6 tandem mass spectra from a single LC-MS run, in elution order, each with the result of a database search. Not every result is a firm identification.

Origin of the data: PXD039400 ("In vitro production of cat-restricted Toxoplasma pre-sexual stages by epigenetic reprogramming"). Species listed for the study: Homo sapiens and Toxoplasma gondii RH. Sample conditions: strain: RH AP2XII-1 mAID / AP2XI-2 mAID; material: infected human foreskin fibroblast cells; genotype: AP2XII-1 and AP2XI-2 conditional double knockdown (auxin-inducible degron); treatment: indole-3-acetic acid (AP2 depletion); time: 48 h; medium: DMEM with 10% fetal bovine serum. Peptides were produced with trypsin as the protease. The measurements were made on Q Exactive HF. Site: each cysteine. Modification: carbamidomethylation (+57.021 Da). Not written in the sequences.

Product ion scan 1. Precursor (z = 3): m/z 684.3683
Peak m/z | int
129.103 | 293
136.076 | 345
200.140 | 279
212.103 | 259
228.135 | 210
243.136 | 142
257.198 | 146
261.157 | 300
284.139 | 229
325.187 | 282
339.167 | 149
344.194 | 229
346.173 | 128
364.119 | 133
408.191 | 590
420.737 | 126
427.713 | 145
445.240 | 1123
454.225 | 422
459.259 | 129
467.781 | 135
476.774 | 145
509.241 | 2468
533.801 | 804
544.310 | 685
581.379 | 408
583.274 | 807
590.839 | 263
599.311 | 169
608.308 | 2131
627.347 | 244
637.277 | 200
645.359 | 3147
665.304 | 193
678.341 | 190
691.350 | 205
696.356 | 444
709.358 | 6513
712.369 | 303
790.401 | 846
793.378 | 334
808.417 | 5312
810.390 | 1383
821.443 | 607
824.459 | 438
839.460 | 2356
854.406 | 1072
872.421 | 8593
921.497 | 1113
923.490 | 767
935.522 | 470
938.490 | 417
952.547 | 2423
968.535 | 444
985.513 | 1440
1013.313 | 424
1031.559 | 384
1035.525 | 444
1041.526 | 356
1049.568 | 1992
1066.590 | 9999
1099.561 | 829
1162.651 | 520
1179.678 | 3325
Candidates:
#1 KKPNLEELNIYTVTM[+15.9949]NK - 0.99
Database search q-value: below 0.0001
Source protein: SAG-related sequence SRS48E (TGVEG_296640, A0A125YYK7)
Position in protein: 118-134
Organism: Toxoplasma gondii
Peak labels:
| m/z | ion |
|---|---|
| 129.103 | b2++ |
| 136.076 | immonium Y |
| 200.140 | int. NL-CO |
| 212.103 | int. PN |
| 228.135 | int. NL |
| 243.136 | int. LE |
| 257.198 | b2 |
| 261.157 | y2 |
| 325.187 | int. PNL |
| 344.194 | y3-CH4SO |
| 346.173 | y6-H2O++ |
| 408.191 | y3 |
| 427.713 | y7-H2O++ |
| 445.240 | y4-CH4SO |
| 476.774 | b8++ |
| 509.241 | y4 |
| 533.801 | b9++ |
| 544.310 | y5-CH4SO |
| 581.379 | b5 |
| 583.274 | int. PNLEE |
| 608.308 | y5 |
| 645.359 | y6-CH4SO |
| 691.350 | y6-H2O |
| 696.356 | int. PNLEEL |
| 709.358 | y6 |
| 808.417 | y7-CH4SO |
| 839.460 | b7 |
| 854.406 | y7-H2O |
| 872.421 | y7 |
| 935.522 | b8-NH3 |
| 952.547 | b8 |
| 985.513 | y8 |
| 1049.568 | b9-NH3 |
| 1066.590 | b9 |
| 1162.651 | b10-NH3 |
| 1179.678 | b10 |

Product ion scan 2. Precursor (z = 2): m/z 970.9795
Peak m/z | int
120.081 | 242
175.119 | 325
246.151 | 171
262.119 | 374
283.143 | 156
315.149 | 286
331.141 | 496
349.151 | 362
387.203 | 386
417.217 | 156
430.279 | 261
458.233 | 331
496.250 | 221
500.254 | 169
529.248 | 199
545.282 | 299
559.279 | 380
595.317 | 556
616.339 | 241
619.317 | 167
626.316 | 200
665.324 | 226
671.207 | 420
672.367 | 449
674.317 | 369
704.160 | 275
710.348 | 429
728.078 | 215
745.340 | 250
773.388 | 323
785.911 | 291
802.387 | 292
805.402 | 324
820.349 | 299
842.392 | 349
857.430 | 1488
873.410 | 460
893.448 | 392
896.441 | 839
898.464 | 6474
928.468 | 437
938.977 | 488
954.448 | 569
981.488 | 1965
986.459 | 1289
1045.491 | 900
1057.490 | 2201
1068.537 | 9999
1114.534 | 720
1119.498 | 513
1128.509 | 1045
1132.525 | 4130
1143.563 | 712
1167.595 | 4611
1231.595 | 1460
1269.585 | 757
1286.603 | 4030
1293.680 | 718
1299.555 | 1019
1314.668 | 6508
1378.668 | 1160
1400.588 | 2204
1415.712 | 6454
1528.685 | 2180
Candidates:
#1 FNSLTFVSM[+15.9949]PELTAPDR - 0.99
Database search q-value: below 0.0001
Peak labels:
| m/z | ion |
|---|---|
| 120.081 | immonium F |
| 175.119 | y1 |
| 262.119 | b2 |
| 331.141 | b3-H2O |
| 349.151 | b3 |
| 387.203 | y3 |
| 458.233 | y4 |
| 545.282 | b5-H2O |
| 559.279 | y5 |
| 672.367 | y6 |
| 710.348 | b6 |
| 896.441 | b8 |
| 898.464 | y8 |
| 938.977 | prec-CH4SO++ |
| 1045.491 | y9 |
| 1068.537 | y10-CH4SO |
| 1114.534 | y10-H2O |
| 1132.525 | y10 |
| 1167.595 | y11-CH4SO |
| 1231.595 | y11 |
| 1269.585 | b11 |
| 1314.668 | y12-CH4SO |
| 1378.668 | y12 |
| 1415.712 | y13-CH4SO |

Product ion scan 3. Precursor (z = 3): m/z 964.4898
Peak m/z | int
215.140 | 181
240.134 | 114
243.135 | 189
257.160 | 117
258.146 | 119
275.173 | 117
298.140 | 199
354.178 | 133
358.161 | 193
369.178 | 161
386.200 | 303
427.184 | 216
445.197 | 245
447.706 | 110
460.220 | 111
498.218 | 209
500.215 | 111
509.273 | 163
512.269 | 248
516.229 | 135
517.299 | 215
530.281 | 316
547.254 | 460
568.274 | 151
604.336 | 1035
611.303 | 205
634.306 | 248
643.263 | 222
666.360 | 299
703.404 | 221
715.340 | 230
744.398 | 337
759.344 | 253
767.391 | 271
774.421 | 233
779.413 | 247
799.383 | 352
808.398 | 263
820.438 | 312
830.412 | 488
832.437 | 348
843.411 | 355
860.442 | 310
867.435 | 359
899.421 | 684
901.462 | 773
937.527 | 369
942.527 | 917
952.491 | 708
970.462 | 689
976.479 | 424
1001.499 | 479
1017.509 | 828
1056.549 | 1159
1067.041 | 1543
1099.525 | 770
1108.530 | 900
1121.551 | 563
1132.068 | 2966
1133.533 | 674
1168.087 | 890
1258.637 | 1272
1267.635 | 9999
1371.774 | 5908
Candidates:
#1 LEDSLAMVESLLDAHPNNPAAVSLEQK - 0.90
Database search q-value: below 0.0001
Peak labels:
| m/z | ion |
|---|---|
| 215.140 | a2 |
| 240.134 | int. PAA |
| 243.135 | b2 |
| 257.160 | y2-H2O |
| 258.146 | y2-NH3 |
| 275.173 | y2 |
| 354.178 | int. NPAA |
| 358.161 | b3 |
| 386.200 | y3-H2O |
| 427.184 | b4-H2O |
| 445.197 | b4 |
| 517.299 | y4 |
| 604.336 | y5 |
| 611.303 | b6-H2O |
| 703.404 | y6 |
| 774.421 | y7 |
| 942.527 | y9 |
| 952.491 | y18++ |
| 970.462 | b9-H2O |
| 1056.549 | y10 |
| 1132.068 | y21++ |
| 1258.637 | y24-H2O++ |
| 1267.635 | y24++ |

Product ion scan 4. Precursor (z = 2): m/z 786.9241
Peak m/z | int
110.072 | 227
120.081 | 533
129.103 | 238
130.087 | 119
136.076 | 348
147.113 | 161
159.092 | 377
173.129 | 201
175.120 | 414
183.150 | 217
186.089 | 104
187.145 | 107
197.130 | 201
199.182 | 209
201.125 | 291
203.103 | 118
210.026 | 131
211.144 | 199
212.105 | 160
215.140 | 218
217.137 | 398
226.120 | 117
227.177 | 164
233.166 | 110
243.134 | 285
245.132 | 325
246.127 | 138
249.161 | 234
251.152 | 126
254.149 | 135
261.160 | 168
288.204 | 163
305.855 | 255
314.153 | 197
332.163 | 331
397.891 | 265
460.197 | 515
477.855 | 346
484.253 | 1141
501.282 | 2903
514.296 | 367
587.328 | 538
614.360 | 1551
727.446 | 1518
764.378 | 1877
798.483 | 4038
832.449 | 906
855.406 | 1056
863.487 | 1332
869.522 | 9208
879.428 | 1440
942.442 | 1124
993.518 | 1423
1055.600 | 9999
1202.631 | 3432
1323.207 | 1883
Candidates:
#1 MLSWWAALLPQTR - 0.99
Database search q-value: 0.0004
Peak labels:
| m/z | ion |
|---|---|
| 159.092 | immonium W |
| 173.129 | int. LS-CO |
| 175.120 | y1 |
| 183.150 | int. LP-CO |
| 199.182 | int. LL-CO |
| 201.125 | int. LS |
| 211.144 | int. LP |
| 217.137 | a2 |
| 226.120 | int. PQ |
| 227.177 | int. LL |
| 245.132 | b2 |
| 314.153 | b3-H2O |
| 332.163 | b3 |
| 460.197 | int. SWW |
| 484.253 | y4-NH3 |
| 501.282 | y4 |
| 614.360 | y5 |
| 727.446 | y6 |
| 798.483 | y7 |
| 869.522 | y8 |
| 1055.600 | y9 |

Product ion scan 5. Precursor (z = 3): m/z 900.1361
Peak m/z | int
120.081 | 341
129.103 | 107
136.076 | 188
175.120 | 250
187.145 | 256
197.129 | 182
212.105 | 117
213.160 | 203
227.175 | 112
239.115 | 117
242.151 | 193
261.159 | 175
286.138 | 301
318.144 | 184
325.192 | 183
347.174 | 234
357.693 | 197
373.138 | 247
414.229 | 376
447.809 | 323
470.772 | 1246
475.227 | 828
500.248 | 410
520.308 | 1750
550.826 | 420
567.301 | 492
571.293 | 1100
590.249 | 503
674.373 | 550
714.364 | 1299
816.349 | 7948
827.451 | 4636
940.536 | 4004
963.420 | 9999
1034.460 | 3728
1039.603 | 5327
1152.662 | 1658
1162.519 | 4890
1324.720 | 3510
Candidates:
#1 RQNPAFIIVLGDLVQAFPEDEGNR - 0.99
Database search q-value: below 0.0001
Peak labels:
| m/z | ion |
|---|---|
| 120.081 | immonium F |
| 175.120 | y1 |
| 212.105 | int. NP |
| 213.160 | int. IV |
| 227.175 | int. II |
| 261.159 | int. FI |
| 286.138 | int. LGD |
| 347.174 | int. QAF |
| 357.693 | b6++ |
| 414.229 | b7++ |
| 470.772 | b8++ |
| 475.227 | y4 |
| 520.308 | b9++ |
| 567.301 | b5 |
| 590.249 | y5 |
| 714.364 | b6 |
| 816.349 | y7 |
| 827.451 | b7 |
| 940.536 | b8 |
| 963.420 | y8 |
| 1034.460 | y9 |
| 1039.603 | b9 |
| 1162.519 | y10 |
| 1324.720 | b12 |

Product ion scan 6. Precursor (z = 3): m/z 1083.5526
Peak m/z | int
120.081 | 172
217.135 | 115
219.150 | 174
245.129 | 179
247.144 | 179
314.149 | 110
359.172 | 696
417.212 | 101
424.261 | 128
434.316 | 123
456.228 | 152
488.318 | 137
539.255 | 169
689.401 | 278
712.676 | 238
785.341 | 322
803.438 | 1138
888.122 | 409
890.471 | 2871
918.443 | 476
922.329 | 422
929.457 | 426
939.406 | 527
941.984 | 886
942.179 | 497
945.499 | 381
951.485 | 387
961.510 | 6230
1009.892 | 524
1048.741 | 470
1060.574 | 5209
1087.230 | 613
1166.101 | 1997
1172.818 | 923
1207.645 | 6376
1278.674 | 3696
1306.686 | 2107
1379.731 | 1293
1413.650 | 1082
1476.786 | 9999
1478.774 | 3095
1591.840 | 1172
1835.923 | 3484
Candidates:
#1 LDPATGSLYTSEKLDHEAVHQHTLTVMVR - 0.60
Peak labels:
| m/z | ion |
|---|---|
| 918.443 | b9 |
| 929.457 | b17++ |
| 1166.101 | y20++ |
| 1476.786 | b14 |